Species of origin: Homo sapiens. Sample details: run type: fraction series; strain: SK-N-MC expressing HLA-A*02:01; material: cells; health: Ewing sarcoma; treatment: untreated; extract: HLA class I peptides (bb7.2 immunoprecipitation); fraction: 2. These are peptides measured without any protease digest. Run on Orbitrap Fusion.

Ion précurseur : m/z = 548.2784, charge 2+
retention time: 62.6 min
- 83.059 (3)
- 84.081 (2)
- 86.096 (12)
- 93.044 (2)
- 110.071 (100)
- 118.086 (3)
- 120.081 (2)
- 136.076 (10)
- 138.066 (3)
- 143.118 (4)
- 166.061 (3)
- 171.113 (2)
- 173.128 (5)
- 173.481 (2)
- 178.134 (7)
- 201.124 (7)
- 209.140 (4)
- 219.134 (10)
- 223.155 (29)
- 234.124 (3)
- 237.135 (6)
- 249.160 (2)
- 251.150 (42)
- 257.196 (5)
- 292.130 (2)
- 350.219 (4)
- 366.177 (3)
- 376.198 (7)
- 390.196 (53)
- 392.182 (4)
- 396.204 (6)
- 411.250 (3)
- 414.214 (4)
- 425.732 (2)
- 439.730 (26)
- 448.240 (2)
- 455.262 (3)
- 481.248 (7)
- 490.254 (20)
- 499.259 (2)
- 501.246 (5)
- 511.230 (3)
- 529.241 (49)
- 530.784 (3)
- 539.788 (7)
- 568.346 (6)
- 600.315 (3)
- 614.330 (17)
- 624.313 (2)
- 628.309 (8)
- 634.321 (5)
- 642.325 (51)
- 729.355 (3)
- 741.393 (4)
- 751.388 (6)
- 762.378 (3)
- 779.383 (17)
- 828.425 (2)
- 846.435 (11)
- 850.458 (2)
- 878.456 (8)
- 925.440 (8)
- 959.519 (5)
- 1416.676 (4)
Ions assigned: 118.09 -> y1 +V, 448.24 -> y4 +SDK, 634.32 -> y5 +W, 762.38 -> y6 +Q, 925.44 -> y7 +Y, 171.11 -> b2 +GL, 143.12 -> a2, 84.08 -> K-17 immonium, 86.10 -> L/I immonium, 136.08 -> Y immonium
Potential peptides:
  GLYQWSDKV (strong)
Formula: C51H74N12O15
Monoisotopic mass: 1094.5397 Da
Bonds covered: 5 of 8
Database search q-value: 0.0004
Order taken from the database: G1-L2, S6-K8
Probable second peptide in the scan: HLYDIHVTV [z=2] - 219.13 -> y2, 251.15 -> b2, 414.21 -> b3, 455.26 -> y4, 529.24 -> b4, 568.35 -> y5, 642.33 -> b5, 779.38 -> b6, 846.44 -> y7, 878.46 -> b7, 959.52 -> y8